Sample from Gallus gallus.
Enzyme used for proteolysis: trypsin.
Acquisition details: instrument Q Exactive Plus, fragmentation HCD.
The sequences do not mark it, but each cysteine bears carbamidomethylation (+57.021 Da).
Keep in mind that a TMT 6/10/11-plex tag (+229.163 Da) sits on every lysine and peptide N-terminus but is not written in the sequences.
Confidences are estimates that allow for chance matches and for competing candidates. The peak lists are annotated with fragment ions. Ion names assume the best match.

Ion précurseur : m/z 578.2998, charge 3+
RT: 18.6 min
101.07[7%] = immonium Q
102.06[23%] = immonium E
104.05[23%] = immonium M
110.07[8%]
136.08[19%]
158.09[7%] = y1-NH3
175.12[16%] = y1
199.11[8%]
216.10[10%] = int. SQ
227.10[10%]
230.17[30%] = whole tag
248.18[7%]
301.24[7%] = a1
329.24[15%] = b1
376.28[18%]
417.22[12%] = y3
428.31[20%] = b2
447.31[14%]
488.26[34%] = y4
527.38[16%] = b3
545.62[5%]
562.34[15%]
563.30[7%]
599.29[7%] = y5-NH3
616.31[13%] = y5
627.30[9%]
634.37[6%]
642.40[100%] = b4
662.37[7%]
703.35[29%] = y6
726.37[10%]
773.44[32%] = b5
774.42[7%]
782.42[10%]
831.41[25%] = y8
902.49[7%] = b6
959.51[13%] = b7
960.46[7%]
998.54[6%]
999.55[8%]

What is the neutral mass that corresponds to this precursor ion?
Subtract 1.00728 from the m/z and multiply the result by 3: 1731.878 Da.

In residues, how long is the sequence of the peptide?
14 residues in total.

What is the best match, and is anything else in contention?
VVVDMEGASQANQR - high, 99%

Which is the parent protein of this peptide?
WD and tetratricopeptide repeats 1 (WDTC1, A0A3Q2UEB8), residues 634 to 647.

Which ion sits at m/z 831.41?
The ion observed at m/z 831.41 is y8. It represents the last 8 residues (GASQANQR), charge 1+.

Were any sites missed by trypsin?
No, none.